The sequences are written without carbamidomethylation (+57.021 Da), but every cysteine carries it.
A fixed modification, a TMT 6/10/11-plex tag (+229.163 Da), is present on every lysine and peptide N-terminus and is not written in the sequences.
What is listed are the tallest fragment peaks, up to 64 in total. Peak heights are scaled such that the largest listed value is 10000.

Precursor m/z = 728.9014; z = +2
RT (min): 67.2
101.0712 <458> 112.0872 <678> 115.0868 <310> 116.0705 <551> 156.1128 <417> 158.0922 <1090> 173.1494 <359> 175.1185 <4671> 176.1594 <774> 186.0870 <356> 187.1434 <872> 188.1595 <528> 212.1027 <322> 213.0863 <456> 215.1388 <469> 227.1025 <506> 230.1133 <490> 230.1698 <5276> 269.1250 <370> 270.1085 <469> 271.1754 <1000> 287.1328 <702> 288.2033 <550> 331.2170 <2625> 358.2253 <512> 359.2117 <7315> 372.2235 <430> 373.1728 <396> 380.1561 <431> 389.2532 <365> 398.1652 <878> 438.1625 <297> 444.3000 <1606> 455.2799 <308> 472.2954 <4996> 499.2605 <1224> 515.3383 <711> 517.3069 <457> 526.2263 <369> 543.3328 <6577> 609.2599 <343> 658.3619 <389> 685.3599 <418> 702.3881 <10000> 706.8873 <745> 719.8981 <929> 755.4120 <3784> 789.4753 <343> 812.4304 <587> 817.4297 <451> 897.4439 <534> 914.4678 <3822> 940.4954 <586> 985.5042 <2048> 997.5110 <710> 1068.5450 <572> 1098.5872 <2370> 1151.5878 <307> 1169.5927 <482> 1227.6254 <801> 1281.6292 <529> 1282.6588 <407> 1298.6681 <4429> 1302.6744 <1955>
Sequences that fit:
1. ELAPDGQGATLR (prob. 0.99)
Mods: only the fixed ones
Molecular formula: C59[13C]4H106N17[15N]O21
Backbone bonds with an ion: 10 of 11
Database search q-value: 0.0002
Observed mass: 1455.788 Da
Residues the ladder does not order: P4-D5
What each peak is: 175.1185 y1+; 288.2033 y2+; 389.2532 y3+; 517.3069 y5+; 702.3881 y7+; 914.4678 y9+; 985.5042 y10+; 1098.5872 y11+; 359.2117 b1+; 472.2954 b2+; 543.3328 b3+; 755.4120 b5+; 812.4304 b6+; 940.4954 b7+; 997.5110 b8+; 1068.5450 b9+; 1169.5927 b10+; 158.0922 y1-NH3+; 271.1754 y2-NH3+; 372.2235 y3-NH3+; 685.3599 y7-NH3+; 897.4439 y9-NH3+; 1151.5878 b10-H2O+; 331.2170 a1+; 444.3000 a2+; 515.3383 a3+; 719.8981 prec-H2O++; 186.0870 int. GQ; 187.1434 int. TL-CO; 212.1027 int. GAT-H2O; 213.0863 int. PD; 215.1388 int. TL; 230.1133 int. GAT; 270.1085 int. PDG; 398.1652 int. PDGQ; 526.2263 int. PDGQGA; 101.0712 immonium Q; 112.0872 immonium R-NH3; 230.1698 tag ion

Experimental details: The sample originates from Equus caballus. The study asks how the salivary proteome of horses changes with acute abdominal disease, to find possible biomarkers. Saliva from diseased horses and healthy horses was labelled with TMT 6-plex and run in multiplexed sets, each containing a pooled internal standard. Sample conditions: material: saliva; mixed conditions: acute abdominal disease and healthy horses with pooled internal standard. Cleavage enzyme: trypsin. Instrument used: Q Exactive Plus.